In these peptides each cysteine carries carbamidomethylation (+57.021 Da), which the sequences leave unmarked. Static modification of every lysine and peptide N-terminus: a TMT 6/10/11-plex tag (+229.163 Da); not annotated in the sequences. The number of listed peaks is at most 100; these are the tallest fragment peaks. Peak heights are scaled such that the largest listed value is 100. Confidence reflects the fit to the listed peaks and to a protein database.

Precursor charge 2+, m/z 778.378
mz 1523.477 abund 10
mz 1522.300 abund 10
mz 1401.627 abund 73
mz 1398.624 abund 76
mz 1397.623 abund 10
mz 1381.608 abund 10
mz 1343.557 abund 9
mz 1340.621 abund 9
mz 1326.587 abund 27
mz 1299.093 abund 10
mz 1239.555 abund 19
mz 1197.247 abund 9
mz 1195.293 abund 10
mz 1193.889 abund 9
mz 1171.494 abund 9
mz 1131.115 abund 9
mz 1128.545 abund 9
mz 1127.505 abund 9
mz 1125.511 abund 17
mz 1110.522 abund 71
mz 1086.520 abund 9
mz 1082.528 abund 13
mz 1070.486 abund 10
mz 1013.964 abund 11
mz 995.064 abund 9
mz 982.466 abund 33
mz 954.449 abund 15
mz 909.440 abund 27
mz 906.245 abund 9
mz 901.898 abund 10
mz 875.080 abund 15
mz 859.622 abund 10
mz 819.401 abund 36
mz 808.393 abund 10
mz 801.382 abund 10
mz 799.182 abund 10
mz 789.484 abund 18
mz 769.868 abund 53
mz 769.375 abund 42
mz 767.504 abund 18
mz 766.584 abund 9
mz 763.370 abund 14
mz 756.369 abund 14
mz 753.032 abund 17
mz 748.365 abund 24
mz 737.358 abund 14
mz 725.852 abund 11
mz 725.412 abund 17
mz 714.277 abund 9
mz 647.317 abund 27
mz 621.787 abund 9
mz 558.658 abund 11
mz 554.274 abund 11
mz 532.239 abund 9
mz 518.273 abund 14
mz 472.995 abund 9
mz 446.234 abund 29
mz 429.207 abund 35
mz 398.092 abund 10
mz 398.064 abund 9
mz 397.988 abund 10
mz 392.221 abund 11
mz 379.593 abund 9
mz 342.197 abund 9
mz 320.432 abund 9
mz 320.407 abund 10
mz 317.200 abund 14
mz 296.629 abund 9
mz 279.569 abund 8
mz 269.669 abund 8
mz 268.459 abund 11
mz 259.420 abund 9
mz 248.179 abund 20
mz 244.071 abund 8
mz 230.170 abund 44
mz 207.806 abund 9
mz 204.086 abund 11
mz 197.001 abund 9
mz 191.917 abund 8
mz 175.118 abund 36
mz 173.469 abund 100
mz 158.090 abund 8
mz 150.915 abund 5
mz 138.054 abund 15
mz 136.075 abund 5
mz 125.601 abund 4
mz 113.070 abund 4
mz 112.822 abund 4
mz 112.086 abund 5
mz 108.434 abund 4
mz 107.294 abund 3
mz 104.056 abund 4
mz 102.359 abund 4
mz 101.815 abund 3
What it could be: {"SNSETAYQPSSR": "secure"}
Modifications: only the fixed ones
Elemental formula: C61[13C]4H103N18[15N]O25
Calculated monoisotopic mass: 1554.7477 Da
Backbone bonds with an ion: 9 of 11
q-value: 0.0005
From protein: Uncharacterized protein (CTHT_0001880, G0RZ67)
Residues: 353-364
Species: Chaetomium thermophilum
Fragment annotation: 1110.522 b8, 769.868 p-NH3++, 230.170 cleaved tag, 769.375 p-H2O++, 819.401 b6, 175.118 y1, 429.207 y4-NH3, 982.466 b7, 446.234 y4, 909.440 y8, 647.317 b4, 748.365 b5, 1239.555 y11, 1125.511 y10, 737.358 y6, 317.200 b1, 518.273 b3, 1082.528 a8, 808.393 y7, 158.090 y1-NH3, 136.075 Y immonium, 112.086 R-NH3 immonium

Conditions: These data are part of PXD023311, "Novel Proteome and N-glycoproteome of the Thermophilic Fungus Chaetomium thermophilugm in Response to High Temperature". Sample from Thermochaetoides thermophila. Proteins were digested with trypsin. Instrument: Q Exactive Plus, HCD.